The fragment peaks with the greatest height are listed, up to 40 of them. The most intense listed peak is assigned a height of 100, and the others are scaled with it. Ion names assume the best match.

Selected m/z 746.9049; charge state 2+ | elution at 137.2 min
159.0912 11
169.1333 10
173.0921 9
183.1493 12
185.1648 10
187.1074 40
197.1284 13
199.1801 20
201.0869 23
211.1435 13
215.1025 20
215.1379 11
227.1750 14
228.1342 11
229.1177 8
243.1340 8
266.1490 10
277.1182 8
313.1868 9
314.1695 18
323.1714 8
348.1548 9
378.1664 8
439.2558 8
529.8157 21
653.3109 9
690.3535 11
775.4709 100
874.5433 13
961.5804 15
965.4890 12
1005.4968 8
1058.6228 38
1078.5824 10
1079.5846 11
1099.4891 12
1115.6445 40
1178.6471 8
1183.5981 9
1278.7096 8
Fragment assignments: VP-CO internal 169.1333; a2 187.1074; VP internal 197.1284; b2 215.1025; TL internal 215.1379; b3 378.1664; y10++ 529.8157; y7 775.4709; y8 874.5433; y9 961.5804; y10 1058.6228; y11 1115.6445; y12 1278.7096
Rank 1: DVYGPSVPTLFGLK
Probability: 0.90
Other contenders: nothing close
Theoretical neutral mass: 1491.7973 Da; Intensity explained: 53%; Cleavages seen: 6 of 13; Residues the ladder does not order: D1-V2, P8-K14

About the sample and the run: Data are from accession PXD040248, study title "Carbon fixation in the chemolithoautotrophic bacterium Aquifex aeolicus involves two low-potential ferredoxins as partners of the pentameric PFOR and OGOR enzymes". The sample was prepared from Aquifex aeolicus. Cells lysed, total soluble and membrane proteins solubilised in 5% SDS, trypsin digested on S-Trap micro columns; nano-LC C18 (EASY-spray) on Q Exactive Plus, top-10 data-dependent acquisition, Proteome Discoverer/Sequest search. Recorded for this sample: strain: VF5; material: cells; medium: SME mineral medium with thiosulfate under H2/CO2; time: late exponential phase; extract: total protein extract (5% SDS), S-Trap digestion. Digestion: trypsin. Tandem mass spectra were obtained by HCD.